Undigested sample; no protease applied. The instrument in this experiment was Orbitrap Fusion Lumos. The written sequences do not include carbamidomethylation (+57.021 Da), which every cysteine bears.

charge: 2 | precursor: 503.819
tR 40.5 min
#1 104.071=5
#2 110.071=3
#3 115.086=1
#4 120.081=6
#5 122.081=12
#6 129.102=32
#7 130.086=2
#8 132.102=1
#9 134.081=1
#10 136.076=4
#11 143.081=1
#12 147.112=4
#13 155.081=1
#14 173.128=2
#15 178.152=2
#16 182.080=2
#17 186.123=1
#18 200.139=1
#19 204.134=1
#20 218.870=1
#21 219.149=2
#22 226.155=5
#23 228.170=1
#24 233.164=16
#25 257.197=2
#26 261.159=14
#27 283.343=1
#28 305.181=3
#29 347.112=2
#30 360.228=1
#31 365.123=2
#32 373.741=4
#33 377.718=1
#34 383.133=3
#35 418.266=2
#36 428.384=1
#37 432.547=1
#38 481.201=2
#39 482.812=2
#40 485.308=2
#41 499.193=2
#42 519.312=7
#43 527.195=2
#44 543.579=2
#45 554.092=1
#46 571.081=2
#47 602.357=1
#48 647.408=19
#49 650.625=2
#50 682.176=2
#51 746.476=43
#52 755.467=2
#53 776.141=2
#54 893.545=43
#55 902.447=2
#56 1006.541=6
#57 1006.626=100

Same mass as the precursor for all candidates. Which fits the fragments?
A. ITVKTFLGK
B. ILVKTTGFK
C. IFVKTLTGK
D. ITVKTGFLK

Chosen: C (IFVKTLTGK). b and y ion matches: 3 for A, 2 for B, 11 for C and 2 for D.

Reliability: near certain
Labelled peaks: 1006.626 parent; 893.545 y8; 746.476 y7; 129.102 y1-H2O; 647.408 y6; 233.164 a2; 261.159 b2; 519.312 y5; 120.081 imm F; 373.741 y7 2+; 147.112 y1; 305.181 y3; 130.086 y1-NH3; 418.266 y4; 228.170 VK internal; 360.228 b3; 204.134 y2; 186.123 y2-H2O